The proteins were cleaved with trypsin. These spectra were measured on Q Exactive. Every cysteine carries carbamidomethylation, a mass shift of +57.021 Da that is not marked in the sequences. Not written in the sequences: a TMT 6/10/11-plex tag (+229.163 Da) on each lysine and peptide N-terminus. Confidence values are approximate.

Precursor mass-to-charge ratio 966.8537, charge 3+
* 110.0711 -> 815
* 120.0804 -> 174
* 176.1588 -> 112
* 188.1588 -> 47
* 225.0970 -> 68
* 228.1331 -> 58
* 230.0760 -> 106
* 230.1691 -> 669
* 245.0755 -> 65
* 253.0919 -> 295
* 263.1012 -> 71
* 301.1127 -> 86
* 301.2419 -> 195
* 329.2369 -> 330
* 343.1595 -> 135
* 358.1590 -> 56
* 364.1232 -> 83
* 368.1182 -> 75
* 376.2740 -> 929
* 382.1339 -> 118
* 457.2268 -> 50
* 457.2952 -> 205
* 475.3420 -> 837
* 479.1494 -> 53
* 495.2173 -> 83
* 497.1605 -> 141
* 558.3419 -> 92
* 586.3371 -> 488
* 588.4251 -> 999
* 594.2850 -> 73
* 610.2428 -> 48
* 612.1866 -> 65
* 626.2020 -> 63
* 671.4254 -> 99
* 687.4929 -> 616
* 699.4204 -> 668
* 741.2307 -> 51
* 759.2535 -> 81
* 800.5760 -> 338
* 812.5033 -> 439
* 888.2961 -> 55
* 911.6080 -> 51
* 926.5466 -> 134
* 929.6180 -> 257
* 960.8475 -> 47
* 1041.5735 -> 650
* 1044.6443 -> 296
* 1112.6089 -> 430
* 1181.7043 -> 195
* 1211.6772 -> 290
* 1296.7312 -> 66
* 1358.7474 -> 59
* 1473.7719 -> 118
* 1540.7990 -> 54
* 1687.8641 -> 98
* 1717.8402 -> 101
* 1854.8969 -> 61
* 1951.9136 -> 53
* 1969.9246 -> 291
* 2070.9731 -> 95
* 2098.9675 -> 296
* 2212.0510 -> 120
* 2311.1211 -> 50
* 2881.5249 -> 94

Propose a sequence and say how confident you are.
{"VQEILNDAVFDEDHDELVIVK": 0.99}

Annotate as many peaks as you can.
376.2740: y1, 475.3420: y2, 588.4251: y3, 687.4929: y4, 800.5760: y5, 929.6180: y6, 1044.6443: y7, 1181.7043: y8, 1296.7312: y9, 1540.7990: y11, 1687.8641: y12, 329.2369: b1, 457.2952: b2, 586.3371: b3, 699.4204: b4, 812.5033: b5, 926.5466: b6, 1041.5735: b7, 1112.6089: b8, 1211.6772: b9, 1358.7474: b10, 1473.7719: b11, 1717.8402: b13, 1854.8969: b14, 1969.9246: b15, 2098.9675: b16, 2212.0510: b17, 2311.1211: b18, 911.6080: y6-H2O, 1951.9136: b15-H2O, 301.2419: a1, 558.3419: a3, 671.4254: a4, 2070.9731: a16, 960.8475: precursor-H2O+++, 225.0970: int(DH-CO), 228.1331: int(LN), 230.0760: int(ND), 245.0755: int(DE), 253.0919: int(DH), 263.1012: int(FD), 301.1127: int(NDA), 343.1595: int(LND), 358.1590: int(DEL), 364.1232: int(EDH-H2O), 368.1182: int(DHD), 382.1339: int(EDH), 457.2268: int(DELV), 495.2173: int(HDEL), 497.1605: int(DEDH), 110.0711: immonium H, 120.0804: immonium F, 230.1691: whole tag

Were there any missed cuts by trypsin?
Count: 0.